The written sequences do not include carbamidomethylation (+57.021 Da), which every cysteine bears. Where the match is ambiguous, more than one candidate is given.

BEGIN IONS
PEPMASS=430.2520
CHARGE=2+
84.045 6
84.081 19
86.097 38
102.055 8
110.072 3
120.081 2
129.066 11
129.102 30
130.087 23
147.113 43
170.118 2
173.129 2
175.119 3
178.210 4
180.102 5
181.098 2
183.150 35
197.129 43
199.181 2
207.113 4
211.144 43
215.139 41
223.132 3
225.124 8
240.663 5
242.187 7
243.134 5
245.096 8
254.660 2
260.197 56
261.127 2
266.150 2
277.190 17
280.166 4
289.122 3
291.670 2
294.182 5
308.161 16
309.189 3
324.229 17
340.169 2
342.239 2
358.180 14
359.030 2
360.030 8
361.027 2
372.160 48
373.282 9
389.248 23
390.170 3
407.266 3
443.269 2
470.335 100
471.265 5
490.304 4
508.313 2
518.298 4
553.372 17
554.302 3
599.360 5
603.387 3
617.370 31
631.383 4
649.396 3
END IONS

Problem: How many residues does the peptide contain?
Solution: 7 amino acid residues.

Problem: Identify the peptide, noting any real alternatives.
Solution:
#1 EIM[Oxidation]PIIK, probability 99%

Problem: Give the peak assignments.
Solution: E-H2O immonium at 84.045, K-NH3 immonium at 84.081, L/I immonium at 86.097, a1 at 102.055, y1-H2O at 129.102, y1-NH3 at 130.087, y1 at 147.113, internal-PI-CO at 183.150, internal-PI at 211.144, a2 at 215.139, b2-H2O at 225.124, y2-H2O at 242.187, b2 at 243.134, internal-M[Oxidation]P at 245.096, y2 at 260.197, internal-IM[Oxidation] at 261.127, y5-CH4SO²⁺ at 277.190, y5²⁺ at 309.189, internal-PII at 324.229, internal-IM[Oxidation]P at 358.180, b3-H2O at 372.160, y3 at 373.282, b3 at 390.170, y4 at 470.335, internal-IM[Oxidation]PI at 471.265, y5-CH4SO at 553.372, y5 at 617.370, b6-CH4SO at 649.396

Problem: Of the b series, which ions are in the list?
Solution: b2 and b3.